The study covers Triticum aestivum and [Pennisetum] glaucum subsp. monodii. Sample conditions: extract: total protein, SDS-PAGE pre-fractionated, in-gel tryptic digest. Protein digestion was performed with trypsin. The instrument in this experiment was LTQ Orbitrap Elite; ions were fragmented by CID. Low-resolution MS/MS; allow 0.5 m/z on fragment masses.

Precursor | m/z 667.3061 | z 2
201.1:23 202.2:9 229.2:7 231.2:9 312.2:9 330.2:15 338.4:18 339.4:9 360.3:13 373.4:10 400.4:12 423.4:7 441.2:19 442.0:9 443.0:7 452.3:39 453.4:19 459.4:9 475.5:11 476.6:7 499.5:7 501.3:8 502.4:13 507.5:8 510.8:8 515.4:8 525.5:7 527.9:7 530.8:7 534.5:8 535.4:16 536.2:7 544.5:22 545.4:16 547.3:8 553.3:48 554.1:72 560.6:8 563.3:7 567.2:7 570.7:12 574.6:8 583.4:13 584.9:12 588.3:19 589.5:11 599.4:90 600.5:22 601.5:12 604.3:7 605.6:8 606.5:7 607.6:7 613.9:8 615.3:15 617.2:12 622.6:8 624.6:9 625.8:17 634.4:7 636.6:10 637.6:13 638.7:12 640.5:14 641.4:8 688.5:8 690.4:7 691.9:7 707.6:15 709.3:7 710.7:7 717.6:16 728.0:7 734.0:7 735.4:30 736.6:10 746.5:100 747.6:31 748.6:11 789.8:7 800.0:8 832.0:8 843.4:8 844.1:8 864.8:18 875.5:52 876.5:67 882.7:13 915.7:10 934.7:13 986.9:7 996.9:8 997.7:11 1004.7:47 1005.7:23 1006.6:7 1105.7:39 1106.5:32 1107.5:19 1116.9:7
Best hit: DITEEFFNYR
Confidence in the match: firm, 99%
Calculated mass: 1332.5986 Da | Intensity explained: 40% | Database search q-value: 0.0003 | Neutral mass: 1332.598 Da | Order taken from the database: D1-I2, N8-R10
Assignments:
- y3+, 452.3
- y4+, 599.4
- y5+, 746.5
- y6+, 875.5
- y7+, 1004.7
- y8+, 1105.7
- y8++, 553.3
- b2+, 229.2
- b3+, 330.2
- b4+, 459.4
- b5+, 588.3
- b6+, 735.4
- b3-H2O+, 312.2
- a2+, 201.1
- y4+ isotope, 600.5
- y5+ isotope, 747.6
- y7+ isotope, 1005.7
- y8+ isotope, 1106.5